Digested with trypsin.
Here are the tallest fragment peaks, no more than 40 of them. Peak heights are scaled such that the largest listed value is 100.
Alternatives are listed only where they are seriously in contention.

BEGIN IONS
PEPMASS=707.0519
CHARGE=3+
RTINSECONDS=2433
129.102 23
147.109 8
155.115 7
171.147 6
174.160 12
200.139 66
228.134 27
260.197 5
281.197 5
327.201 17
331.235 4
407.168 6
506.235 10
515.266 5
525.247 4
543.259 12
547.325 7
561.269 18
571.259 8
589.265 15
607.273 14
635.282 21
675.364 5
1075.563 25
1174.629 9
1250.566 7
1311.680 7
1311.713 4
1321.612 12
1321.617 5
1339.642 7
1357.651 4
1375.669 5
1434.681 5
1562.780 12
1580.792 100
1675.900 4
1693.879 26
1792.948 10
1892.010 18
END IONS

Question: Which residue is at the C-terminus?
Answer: It is lysine (K).

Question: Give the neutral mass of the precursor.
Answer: 2118.134 Da = 3 × (m/z − 1.00728).

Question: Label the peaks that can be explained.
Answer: 260.20 [y2], 331.24 [y3], 675.36 [y6], 1075.56 [y10], 1174.63 [y11], 1311.68 [y12], 1580.79 [y15], 1693.88 [y16], 1792.95 [y17], 1892.01 [y18], 228.13 [b2], 327.20 [b3], 129.10 [y1-H2O], 1562.78 [y15-H2O], 200.14 [a2], 407.17 [int(PGDH)], 506.24 [int(PGDHV)]

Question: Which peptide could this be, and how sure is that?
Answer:
* NIVVLPGDHVGTEITNEAIK [high]

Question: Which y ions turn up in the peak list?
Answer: y2, y3, y6, y10, y11, y12, y15, y16, y17 and y18.

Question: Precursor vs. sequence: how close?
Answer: From the calculated m/z, 707.0513, an error of +0.8 ppm follows.